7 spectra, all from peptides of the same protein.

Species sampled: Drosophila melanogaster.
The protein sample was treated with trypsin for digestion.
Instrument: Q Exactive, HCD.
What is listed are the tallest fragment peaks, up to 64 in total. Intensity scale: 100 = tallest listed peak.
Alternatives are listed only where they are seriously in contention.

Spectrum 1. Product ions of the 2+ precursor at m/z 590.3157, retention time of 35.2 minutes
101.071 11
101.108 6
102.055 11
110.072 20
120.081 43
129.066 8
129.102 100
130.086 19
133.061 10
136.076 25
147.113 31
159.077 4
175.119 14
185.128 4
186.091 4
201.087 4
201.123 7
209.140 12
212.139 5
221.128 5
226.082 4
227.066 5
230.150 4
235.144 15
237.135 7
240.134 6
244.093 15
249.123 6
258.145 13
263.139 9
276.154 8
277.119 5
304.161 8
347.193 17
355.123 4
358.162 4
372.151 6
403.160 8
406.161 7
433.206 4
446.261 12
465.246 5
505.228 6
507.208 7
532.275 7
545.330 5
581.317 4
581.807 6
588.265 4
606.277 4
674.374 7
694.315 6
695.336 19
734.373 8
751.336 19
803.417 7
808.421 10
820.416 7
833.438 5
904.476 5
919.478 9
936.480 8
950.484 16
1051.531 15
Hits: {"KTFEEVVAEK": "99%"}
Fragment assignments: 147.113 [y1]; 276.154 [y2]; 347.193 [y3]; 446.261 [y4]; 545.330 [y5]; 674.374 [y6]; 803.417 [y7]; 950.484 [y8]; 1051.531 [y9]; 230.150 [b2]; 734.373 [b6]; 833.438 [b7]; 904.476 [b8]; 129.102 [y1-H2O]; 130.086 [y1-NH3]; 258.145 [y2-H2O]; 212.139 [b2-H2O]; 101.108 [a1]; 581.317 [precursor-H2O++]; 581.807 [precursor-NH3++]; 358.162 [EEV internal]; 406.161 [FEE internal]; 505.228 [FEEV internal]; 507.208 [TFEE internal]; 102.055 [immonium E]; 120.081 [immonium F]

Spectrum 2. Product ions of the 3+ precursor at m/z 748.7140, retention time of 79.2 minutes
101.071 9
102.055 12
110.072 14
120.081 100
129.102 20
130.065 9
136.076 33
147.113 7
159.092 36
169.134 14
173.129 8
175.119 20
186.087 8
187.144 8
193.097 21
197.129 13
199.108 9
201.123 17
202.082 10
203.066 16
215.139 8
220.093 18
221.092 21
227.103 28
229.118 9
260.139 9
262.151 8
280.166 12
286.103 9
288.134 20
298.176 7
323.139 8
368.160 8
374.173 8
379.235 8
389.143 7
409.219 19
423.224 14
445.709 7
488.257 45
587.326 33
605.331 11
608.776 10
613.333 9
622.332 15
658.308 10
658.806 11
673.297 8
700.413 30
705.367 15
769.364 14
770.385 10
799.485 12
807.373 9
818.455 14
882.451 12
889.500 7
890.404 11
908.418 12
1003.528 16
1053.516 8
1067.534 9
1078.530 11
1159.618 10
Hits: {"LADHQNQTIGVNALM[Oxidation]NVFSR": "99%"}
Fragment assignments: 175.119 [y1]; 262.151 [y2]; 409.219 [y3]; 622.332 [y5]; 769.364 [y6]; 882.451 [y7]; 1067.534 [y9]; 807.373 [b7]; 908.418 [b8]; 1078.530 [b10]; 705.367 [y6-CH4SO]; 818.455 [y7-CH4SO]; 1003.528 [y9-CH4SO]; 1159.618 [y11-CH4SO]; 890.404 [b8-H2O]; 445.709 [b8-H2O++]; 101.071 [immonium Q]; 110.072 [immonium H]; 120.081 [immonium F]

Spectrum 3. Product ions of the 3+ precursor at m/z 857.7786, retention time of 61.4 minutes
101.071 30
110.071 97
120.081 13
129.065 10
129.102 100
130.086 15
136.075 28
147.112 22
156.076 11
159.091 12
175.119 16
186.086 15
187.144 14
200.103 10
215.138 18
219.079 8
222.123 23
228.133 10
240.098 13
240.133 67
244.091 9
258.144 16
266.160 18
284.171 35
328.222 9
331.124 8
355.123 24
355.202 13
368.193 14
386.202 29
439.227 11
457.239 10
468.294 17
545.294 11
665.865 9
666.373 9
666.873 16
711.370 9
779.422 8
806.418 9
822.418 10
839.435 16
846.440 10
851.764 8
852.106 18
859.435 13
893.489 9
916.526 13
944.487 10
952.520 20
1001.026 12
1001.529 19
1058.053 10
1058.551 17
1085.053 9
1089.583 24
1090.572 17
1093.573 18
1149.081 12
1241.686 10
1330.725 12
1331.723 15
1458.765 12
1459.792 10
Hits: {"EKQANSQDLVQLQHLQQDLAHK": "99%"}
Fragment assignments: 147.112 [y1]; 284.171 [y2]; 355.202 [y3]; 468.294 [y4]; 711.370 [y6]; 839.435 [y7]; 952.520 [y8]; 1089.583 [y9]; 545.294 [y9++]; 1330.725 [y11]; 665.865 [y11++]; 1458.765 [y12]; 779.422 [y13++]; 893.489 [y15++]; 1001.026 [y17++]; 1058.053 [y18++]; 1093.573 [y19++]; 258.144 [b2]; 386.202 [b3]; 457.239 [b4]; 129.102 [y1-H2O]; 130.086 [y1-NH3]; 266.160 [y2-H2O]; 822.418 [y7-NH3]; 1085.053 [y19-NH3++]; 1149.081 [y20-NH3++]; 240.133 [b2-H2O]; 368.193 [b3-H2O]; 439.227 [b4-H2O]; 851.764 [precursor-H2O+++]; 852.106 [precursor-NH3+++]; 186.086 [AN internal]; 200.103 [QA internal]; 228.133 [VQ internal]; 244.091 [QD internal]; 331.124 [SQD internal]; 101.071 [immonium Q]; 110.071 [immonium H]; 1001.529 [y17++ isotope]; 1058.551 [y18++ isotope]; 1331.723 [y11 isotope]

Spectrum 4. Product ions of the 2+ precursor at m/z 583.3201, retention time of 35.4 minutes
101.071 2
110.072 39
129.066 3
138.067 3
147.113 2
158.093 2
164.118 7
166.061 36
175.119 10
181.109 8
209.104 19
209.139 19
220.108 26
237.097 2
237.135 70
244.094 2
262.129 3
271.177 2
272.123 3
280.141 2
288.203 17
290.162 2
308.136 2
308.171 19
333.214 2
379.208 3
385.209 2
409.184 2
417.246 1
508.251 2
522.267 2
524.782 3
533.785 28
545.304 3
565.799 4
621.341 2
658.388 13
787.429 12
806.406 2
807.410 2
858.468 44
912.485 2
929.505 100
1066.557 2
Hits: {"VHAAELQELR": "99%"}
Fragment assignments: 175.119 [y1]; 288.203 [y2]; 417.246 [y3]; 545.304 [y4]; 658.388 [y5]; 787.429 [y6]; 858.468 [y7]; 929.505 [y8]; 1066.557 [y9]; 533.785 [y9++]; 237.135 [b2]; 308.171 [b3]; 379.208 [b4]; 508.251 [b5]; 621.341 [b6]; 158.093 [y1-NH3]; 271.177 [y2-NH3]; 385.209 [y6-H2O++]; 912.485 [y8-NH3]; 524.782 [y9-H2O++]; 290.162 [b3-H2O]; 209.139 [a2]; 181.109 [HA-CO internal]; 209.104 [HA internal]; 272.123 [AAE internal]; 280.141 [HAA internal]; 409.184 [HAAE internal]; 101.071 [immonium Q]; 110.072 [immonium H]

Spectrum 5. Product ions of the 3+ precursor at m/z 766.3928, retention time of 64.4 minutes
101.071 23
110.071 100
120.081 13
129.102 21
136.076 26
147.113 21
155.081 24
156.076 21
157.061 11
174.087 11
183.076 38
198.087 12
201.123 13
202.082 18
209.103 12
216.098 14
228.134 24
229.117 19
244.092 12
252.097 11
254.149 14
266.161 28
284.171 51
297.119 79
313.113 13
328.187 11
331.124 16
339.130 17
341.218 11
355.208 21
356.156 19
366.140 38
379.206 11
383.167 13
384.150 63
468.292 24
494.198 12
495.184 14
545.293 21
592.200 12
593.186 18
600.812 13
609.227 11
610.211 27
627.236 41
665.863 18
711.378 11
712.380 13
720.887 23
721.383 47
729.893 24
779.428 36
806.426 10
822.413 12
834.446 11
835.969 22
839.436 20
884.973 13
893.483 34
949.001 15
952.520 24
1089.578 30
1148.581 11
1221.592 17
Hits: {"[Gln->pyro-Glu]-QANSQDLVQLQHLQQDLAHK": "99%"}
Fragment assignments: 147.113 [y1]; 284.171 [y2]; 355.208 [y3]; 468.292 [y4]; 711.378 [y6]; 839.436 [y7]; 952.520 [y8]; 1089.578 [y9]; 545.293 [y9++]; 665.863 [y11++]; 729.893 [y12++]; 779.428 [y13++]; 835.969 [y14++]; 893.483 [y15++]; 183.076 [b2]; 297.119 [b3]; 384.150 [b4]; 627.236 [b6]; 129.102 [y1-H2O]; 266.161 [y2-H2O]; 822.413 [y7-NH3]; 600.812 [y10-NH3++]; 720.887 [y12-H2O++]; 721.383 [y12-NH3++]; 884.973 [y15-NH3++]; 949.001 [y16-NH3++]; 366.140 [b4-H2O]; 494.198 [b5-H2O]; 495.184 [b5-NH3]; 609.227 [b6-H2O]; 610.211 [b6-NH3]; 155.081 [a2]; 356.156 [a4]; 174.087 [NS-CO internal]; 198.087 [SQ-H2O internal]; 201.123 [DL-CO internal]; 202.082 [NS internal]; 209.103 [AH internal]; 216.098 [SQ internal]; 228.134 [VQ internal]; 229.117 [DL internal]; 244.092 [QD internal]; 313.113 [SQD-H2O internal]; 328.187 [DLV internal]; 331.124 [SQD internal]; 341.218 [LVQ internal]; 379.206 [LQH internal]; 101.071 [immonium Q]; 110.071 [immonium H]

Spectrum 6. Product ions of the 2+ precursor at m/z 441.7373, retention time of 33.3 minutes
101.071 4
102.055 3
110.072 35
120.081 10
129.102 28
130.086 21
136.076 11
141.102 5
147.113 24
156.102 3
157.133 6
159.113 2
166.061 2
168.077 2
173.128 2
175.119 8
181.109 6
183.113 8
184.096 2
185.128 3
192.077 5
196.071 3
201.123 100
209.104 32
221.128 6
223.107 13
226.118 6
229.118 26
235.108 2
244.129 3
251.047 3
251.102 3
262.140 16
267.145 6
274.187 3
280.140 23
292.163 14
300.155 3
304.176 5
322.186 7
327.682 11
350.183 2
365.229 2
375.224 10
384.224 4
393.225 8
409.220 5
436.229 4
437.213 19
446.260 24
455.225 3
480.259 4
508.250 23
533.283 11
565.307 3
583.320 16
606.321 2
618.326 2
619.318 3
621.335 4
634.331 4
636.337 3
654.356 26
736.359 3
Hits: {"DLAHALDK": "99%"}
Fragment assignments: 147.113 [y1]; 262.140 [y2]; 375.224 [y3]; 446.260 [y4]; 583.320 [y5]; 292.163 [y5++]; 654.356 [y6]; 327.682 [y6++]; 384.224 [y7++]; 229.118 [b2]; 300.155 [b3]; 437.213 [b4]; 508.250 [b5]; 621.335 [b6]; 736.359 [b7]; 129.102 [y1-H2O]; 130.086 [y1-NH3]; 244.129 [y2-H2O]; 565.307 [y5-H2O]; 201.123 [a2]; 409.220 [a4]; 480.259 [a5]; 157.133 [LA-CO internal]; 181.109 [AH-CO internal]; 185.128 [LA internal]; 209.104 [AH internal]; 280.140 [AHA internal]; 322.186 [LAH internal]; 393.225 [LAHA internal]; 110.072 [immonium H]

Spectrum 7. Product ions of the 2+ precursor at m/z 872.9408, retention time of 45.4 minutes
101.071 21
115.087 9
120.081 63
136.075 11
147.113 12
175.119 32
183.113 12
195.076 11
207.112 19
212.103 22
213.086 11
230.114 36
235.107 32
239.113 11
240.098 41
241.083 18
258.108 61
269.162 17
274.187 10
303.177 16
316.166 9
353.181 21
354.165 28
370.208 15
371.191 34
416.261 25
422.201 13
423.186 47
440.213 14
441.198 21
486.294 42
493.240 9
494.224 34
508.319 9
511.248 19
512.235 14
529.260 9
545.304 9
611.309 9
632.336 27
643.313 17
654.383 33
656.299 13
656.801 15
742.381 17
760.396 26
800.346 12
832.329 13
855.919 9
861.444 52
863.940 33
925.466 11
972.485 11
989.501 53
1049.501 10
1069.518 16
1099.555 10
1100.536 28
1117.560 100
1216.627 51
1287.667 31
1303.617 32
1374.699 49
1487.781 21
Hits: {"QELSAVQQTQSELQR": "99%"}
Fragment assignments: 175.119 [y1]; 303.177 [y2]; 416.261 [y3]; 545.304 [y4]; 632.336 [y5]; 760.396 [y6]; 861.444 [y7]; 989.501 [y8]; 1117.560 [y9]; 1216.627 [y10]; 1287.667 [y11]; 1374.699 [y12]; 1487.781 [y13]; 258.108 [b2]; 371.191 [b3]; 529.260 [b5]; 742.381 [y6-H2O]; 1099.555 [y9-H2O]; 1100.536 [y9-NH3]; 240.098 [b2-H2O]; 241.083 [b2-NH3]; 353.181 [b3-H2O]; 354.165 [b3-NH3]; 440.213 [b4-H2O]; 441.198 [b4-NH3]; 511.248 [b5-H2O]; 512.235 [b5-NH3]; 611.309 [b6-NH3]; 101.071 [a1]; 230.114 [a2]; 863.940 [precursor-H2O++]

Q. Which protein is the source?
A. Aluminum tubes, isoform G (alt, Q960Y8).

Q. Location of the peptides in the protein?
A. KTFEEVVAEK (30-39), DLAHALDK (285-292), LADHQNQTIGVNALMNVFSR (293-312), EKQANSQDLVQLQHLQQDLAHK (433-454), QANSQDLVQLQHLQQDLAHK (435-454), QELSAVQQTQSELQR (519-533), VHAAELQELR (534-543).

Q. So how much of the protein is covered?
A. 10%, that is 85 of 874 residues.